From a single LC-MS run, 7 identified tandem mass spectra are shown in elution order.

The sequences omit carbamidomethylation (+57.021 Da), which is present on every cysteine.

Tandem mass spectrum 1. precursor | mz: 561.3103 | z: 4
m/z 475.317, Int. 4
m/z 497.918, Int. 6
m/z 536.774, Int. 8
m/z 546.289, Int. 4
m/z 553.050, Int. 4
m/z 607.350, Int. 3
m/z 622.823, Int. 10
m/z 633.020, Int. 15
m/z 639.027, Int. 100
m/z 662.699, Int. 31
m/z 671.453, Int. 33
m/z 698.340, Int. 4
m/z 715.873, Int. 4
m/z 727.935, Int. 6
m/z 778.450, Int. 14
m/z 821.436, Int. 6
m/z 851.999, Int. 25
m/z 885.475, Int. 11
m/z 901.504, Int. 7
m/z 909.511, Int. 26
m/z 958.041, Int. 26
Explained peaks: 639.027 y17^3, 671.453 y6, 662.699 y18^3, 909.511 y16^2, 958.041 y17^2, 851.999 y15^2, 778.450 y14^2, 727.935 y13^2, 475.317 y4, 607.350 y11^2
Top candidate: GQAAPDFTLKDQNGKPVSLKK, good, 90%
Modified residues: none | Precursor mass error: +0.2 ppm | Matched intensity: 78%

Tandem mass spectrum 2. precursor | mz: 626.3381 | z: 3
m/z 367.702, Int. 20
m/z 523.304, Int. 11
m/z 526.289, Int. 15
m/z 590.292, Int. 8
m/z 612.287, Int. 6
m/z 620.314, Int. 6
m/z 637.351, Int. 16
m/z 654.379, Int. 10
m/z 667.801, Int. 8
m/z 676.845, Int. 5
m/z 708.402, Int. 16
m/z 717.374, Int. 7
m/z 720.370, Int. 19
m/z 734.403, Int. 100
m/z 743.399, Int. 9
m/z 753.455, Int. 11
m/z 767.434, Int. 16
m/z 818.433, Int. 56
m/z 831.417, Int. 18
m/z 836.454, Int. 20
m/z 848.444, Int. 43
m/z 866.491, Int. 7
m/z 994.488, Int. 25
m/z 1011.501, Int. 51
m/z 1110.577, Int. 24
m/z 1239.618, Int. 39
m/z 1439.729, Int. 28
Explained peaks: 734.403 y6, 818.433 y14^2, 1011.501 y8, 848.444 y7, 1239.618 y10, 1439.729 y12, 994.488 y8-NH3, 1110.577 y9, 367.702 y6^2, 720.370 y12^2, 831.417 y7-NH3, 637.351 y5, 767.434 b7, 526.289 PVSIE internal, 523.304 y4, 866.491 b8, 717.374 y6-NH3, 620.314 y10^2, 676.845 y11^2
Top candidate: (ac)-AKPVSIEVYNPNGKYR, firm, 98%
Modified residues: acetylation on the N-terminus | Precursor mass error: +4.3 ppm | Matched intensity: 85%

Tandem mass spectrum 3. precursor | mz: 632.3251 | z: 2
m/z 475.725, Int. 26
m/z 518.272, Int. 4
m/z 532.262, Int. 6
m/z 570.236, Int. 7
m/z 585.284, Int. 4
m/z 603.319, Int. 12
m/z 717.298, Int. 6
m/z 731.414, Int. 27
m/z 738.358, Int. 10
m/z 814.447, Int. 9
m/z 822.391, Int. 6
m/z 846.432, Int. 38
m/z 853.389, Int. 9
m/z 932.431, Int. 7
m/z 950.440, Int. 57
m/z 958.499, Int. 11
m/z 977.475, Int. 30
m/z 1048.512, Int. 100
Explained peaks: 950.440 y8, 475.725 y8^2, 738.358 y6, 853.389 y7, 570.236 PDGYH internal, 932.431 y8-H2O, 717.298 PDGYHF internal, 532.262 y9^2, 518.272 y4
Top candidate: ISLPDGYHFSK, firm, 99%
Modified residues: none | Precursor mass error: +4.8 ppm | Matched intensity: 36%

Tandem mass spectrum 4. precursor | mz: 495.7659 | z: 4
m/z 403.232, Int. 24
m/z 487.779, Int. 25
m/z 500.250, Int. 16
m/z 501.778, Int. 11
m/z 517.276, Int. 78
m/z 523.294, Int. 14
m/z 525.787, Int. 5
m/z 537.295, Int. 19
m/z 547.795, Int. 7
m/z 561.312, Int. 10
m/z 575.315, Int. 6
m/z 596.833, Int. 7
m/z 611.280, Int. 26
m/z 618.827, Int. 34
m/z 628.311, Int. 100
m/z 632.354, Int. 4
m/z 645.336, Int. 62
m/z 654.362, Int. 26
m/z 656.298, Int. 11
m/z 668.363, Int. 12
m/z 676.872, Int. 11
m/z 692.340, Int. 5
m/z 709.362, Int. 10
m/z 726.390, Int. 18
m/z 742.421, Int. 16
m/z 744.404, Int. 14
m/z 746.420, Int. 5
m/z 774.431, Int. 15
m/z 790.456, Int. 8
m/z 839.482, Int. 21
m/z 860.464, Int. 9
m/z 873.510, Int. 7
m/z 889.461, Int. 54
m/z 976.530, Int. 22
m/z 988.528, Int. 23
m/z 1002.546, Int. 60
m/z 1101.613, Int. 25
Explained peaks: 628.311 y5-NH3, 517.276 y4, 645.336 y5, 889.461 y7-H2O, 618.827 b10^2, 403.232 y3, 976.530 b8, 537.295 b9^2, 726.390 y6-H2O, 500.250 y4-NH3, 744.404 y6, 668.363 b11^2, 790.456 b7
Top candidate: SFIDKKAWPYVQNDLR, good, 90%
Modified residues: none | Precursor mass error: +4.0 ppm | Matched intensity: 56%

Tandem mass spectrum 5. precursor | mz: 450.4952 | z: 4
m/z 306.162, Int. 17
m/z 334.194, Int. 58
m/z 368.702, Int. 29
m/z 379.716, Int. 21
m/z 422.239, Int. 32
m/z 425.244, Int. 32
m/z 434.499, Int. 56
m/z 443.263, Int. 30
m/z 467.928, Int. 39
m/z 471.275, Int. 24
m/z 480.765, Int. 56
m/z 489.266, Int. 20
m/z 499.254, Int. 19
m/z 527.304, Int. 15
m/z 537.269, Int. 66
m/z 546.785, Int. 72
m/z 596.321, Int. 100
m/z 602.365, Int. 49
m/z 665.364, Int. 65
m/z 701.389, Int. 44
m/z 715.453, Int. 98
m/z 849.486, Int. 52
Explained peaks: 596.321 y11^2, 546.785 y10^2, 537.269 y5, 665.364 y6, 480.765 y9-NH3^2, 849.486 y8, 701.389 y13^2, 467.928 y13^3, 425.244 y8^2, 422.239 y4, 368.702 y7^2
Top candidate: M(ox)IHPIVDQLAKDFAGK, firm, 99%
Modified residues: oxidation on M1 | Precursor mass error: +3.9 ppm | Matched intensity: 59%

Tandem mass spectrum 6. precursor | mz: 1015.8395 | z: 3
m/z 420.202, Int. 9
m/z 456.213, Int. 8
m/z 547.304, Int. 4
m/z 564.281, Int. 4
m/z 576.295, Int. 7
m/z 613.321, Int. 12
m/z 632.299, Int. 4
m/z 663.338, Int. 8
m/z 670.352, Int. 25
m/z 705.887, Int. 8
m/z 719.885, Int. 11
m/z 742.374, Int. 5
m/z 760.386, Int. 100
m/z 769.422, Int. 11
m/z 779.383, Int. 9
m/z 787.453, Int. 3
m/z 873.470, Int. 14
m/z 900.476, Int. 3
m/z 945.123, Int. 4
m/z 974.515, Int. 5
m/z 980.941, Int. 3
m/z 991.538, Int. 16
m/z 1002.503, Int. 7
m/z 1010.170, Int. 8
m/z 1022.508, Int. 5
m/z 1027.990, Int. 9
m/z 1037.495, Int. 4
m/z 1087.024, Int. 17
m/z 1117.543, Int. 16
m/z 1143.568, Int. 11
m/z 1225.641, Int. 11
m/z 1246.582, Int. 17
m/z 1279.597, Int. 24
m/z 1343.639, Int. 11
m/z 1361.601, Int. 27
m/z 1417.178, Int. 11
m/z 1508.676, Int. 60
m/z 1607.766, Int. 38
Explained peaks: 760.386 y8, 1508.676 y14, 1607.766 y15, 1361.601 y13, 670.352 b12^2, 1279.597 y24^2, 1246.582 y12, 1087.024 b19^2, 991.538 b9, 1117.543 y11, 873.470 y9, 613.321 b11^2, 1343.639 y25^2, 769.422 b14^2, 1225.641 b11, 719.885 b13^2, 1143.568 b20^2, 1417.178 y26^2, 1027.990 y19^2, 420.202 y4, 663.338 y7, 456.213 PSGVD internal, 1010.170 p-NH3^3, 1002.503 y10, 576.295 y6, 1022.508 b18^2, 742.374 y8-H2O, 974.515 b9-NH3, 945.123 y26^3, 547.304 PHNVV internal, 900.476 b16^2, 787.453 b7
Top candidate: IVFKNNAGFPHNVVFDEDEIPSGVDASK, firm, 99%
Modified residues: none | Precursor mass error: +2.9 ppm | Matched intensity: 94%

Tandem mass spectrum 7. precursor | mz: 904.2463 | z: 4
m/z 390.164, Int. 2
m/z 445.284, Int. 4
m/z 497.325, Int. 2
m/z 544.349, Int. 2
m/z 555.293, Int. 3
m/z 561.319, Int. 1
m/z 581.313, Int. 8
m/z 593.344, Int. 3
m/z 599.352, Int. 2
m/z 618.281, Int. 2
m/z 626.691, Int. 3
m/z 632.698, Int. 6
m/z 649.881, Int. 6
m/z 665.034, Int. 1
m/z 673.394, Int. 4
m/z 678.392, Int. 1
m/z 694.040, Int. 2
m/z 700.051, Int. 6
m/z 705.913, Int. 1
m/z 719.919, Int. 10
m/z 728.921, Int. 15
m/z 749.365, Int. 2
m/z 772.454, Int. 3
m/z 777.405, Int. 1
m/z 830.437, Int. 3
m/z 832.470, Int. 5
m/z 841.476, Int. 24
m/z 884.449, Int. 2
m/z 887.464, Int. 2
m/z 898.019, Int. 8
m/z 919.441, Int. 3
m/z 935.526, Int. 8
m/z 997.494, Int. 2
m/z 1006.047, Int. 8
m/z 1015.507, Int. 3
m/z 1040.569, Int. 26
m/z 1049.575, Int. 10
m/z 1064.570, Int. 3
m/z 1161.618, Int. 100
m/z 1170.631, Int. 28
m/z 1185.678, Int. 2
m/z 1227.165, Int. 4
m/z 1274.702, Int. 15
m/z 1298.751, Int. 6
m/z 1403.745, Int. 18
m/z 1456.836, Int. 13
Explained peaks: 1161.618 y10, 1170.631 b21^2, 1040.569 b19-H2O^2, 841.476 b15^2, 1403.745 y12, 728.921 b13^2, 1274.702 y11, 1456.836 b13, 1049.575 b19^2, 719.919 b13-H2O^2, 581.313 y10^2, 1006.047 b18^2, 935.526 y8, 898.019 b16^2, 632.698 b17^3, 1298.751 b11, 649.881 b11^2, 700.051 b19^3, 832.470 b15-H2O^2, 1227.165 b22^2, 445.284 y4, 673.394 y6, 1064.570 y9, 593.344 b10^2, 772.454 y7, 1185.678 b10, 497.325 b4, 618.281 PEYVE internal, 544.349 y5, 678.392 b12^2, 561.319 b15^3
Top candidate: RVQIKFEQGVIGTPQLTDSIEIPEYVEVLGQK, firm, 99%
Modified residues: none | Precursor mass error: +4.4 ppm | Matched intensity: 92%

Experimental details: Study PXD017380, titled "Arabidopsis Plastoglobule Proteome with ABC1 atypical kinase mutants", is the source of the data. The origin of the sample is Arabidopsis thaliana. Recorded for this sample: strain: Col-0; time: 2.5 weeks growth; medium: soil, 16 hour photoperiod. Protein cleavage by trypsin. Recorded on Q Exactive.